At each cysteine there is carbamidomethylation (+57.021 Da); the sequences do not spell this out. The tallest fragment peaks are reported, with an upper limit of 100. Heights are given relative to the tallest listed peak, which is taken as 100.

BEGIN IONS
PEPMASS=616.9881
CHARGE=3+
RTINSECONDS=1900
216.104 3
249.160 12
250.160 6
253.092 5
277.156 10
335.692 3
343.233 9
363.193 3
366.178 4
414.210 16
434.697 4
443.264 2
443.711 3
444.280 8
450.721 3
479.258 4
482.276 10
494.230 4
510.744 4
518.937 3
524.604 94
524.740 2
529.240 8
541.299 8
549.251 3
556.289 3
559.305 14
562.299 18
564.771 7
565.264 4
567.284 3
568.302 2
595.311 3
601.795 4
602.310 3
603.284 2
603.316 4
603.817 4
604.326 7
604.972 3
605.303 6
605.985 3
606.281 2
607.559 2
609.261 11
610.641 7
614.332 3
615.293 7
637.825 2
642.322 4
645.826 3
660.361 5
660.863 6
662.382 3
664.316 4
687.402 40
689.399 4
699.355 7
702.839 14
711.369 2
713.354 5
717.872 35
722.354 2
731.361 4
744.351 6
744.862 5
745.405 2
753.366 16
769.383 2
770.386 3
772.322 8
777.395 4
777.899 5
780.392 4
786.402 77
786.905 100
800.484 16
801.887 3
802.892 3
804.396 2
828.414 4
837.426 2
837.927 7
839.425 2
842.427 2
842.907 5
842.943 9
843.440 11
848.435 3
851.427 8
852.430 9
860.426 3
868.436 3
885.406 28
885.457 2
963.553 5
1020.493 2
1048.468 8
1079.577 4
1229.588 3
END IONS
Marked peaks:
a2: 249.160
int HD: 253.092
b2: 277.156
y6-NH3++: 335.692
y3: 343.233
int IHD: 366.178
b3: 414.210
b7-NH3++: 434.697
y4: 444.280
int IHDL: 479.258
y8++: 482.276
int HDLQ: 494.230
y13+++: 524.604
b8++: 524.740
b4: 529.240
y5-H2O: 541.299
y5: 559.305
y14+++: 562.299
y10-NH3++: 595.311
y10++: 603.817
prec-H2O+++: 610.641
b5: 642.322
y11++: 660.361
y11++ 13C: 660.863
y6: 687.402
b11++: 702.839
y12++: 717.872
b12-H2O++: 744.351
b12-NH3++: 744.862
b12++: 753.366
b6: 770.386
y13-H2O++: 777.395
y13-NH3++: 777.899
y13++: 786.402
y13++ 13C: 786.905
y7: 800.484
b13++: 801.887
b14-H2O++: 842.427
b14-NH3++: 842.907
y14++: 842.943
y14++ 13C: 843.440
b14++: 851.427
b7: 885.406
y8: 963.553
b8: 1048.468
Proposed sequence: YIHDLQDYIKDTPVK isolated at M+1 [probable, 90%]
Modifications: none | Molecular formula: C85H130N20O26 | Calculated monoisotopic mass: 1846.9465 Da | Explained intensity: 76% | Precursor neutral mass: 1847.942 Da (M+1 peak)

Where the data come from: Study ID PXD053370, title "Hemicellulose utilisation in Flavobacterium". Source species: Flavobacterium sp. F52. Conditions of this sample: strain: DSM2064 (UW101); material: whole cells; medium: minimal A medium with glucose. Protease: trypsin. The instrument in this experiment was Orbitrap Fusion.